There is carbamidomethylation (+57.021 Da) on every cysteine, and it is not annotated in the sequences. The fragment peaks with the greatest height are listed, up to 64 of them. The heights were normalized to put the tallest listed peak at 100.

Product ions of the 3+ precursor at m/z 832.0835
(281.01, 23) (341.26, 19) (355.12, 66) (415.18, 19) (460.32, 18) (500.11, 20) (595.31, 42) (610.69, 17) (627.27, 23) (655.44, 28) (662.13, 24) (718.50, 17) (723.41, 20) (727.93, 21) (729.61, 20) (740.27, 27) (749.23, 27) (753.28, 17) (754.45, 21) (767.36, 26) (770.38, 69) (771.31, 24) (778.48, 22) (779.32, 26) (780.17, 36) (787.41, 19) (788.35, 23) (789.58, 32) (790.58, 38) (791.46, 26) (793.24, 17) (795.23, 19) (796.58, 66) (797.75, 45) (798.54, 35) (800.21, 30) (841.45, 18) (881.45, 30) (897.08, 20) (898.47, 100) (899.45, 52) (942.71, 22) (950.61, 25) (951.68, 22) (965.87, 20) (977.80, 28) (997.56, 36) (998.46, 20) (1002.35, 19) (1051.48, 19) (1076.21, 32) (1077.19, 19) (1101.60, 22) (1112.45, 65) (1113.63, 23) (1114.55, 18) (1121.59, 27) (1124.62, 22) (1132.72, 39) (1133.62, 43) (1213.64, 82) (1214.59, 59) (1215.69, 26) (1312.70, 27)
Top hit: TEIDK[+8.0142]PSQM[+15.9949]QVTDVQDNSISVK[+8.0142] (prob. 99%)
Calculated monoisotopic mass: 2493.2239 Da
Precursor error: +1.9 ppm
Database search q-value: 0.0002
From protein: Fibronectin (FN1, P02751)
Organism: Homo sapiens
Observed mass: 2493.229 Da
Assignments: [(341.26, "y3"), (595.31, "b5"), (655.44, "y6"), (749.23, "b13^2"), (770.38, "y7"), (771.31, "y7 13C"), (779.32, "b7"), (881.45, "y8-17"), (898.47, "y8"), (899.45, "y8 13C"), (950.61, "y17^2"), (977.80, "b17^2"), (997.56, "y9"), (998.46, "y9 13C"), (1076.21, "y19^2"), (1112.45, "y10"), (1113.63, "y10 13C"), (1132.72, "y20^2"), (1213.64, "y11"), (1214.59, "y11 13C"), (1312.70, "y12")]

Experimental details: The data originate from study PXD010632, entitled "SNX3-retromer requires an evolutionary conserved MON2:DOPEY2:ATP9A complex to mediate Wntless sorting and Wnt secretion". Species of origin: Homo sapiens. Sample details: strain: RPE-1; material: cell lysate; extract: GFP nanotrap immunoprecipitation; silac channels: GFP (light), GFP-SNX3 (medium), GFP-SNX12 (heavy). Protein digestion was performed with trypsin. MS/MS on LTQ Orbitrap Velos, fragmentation by CID. Expect fragment mass errors of up to 0.5 m/z.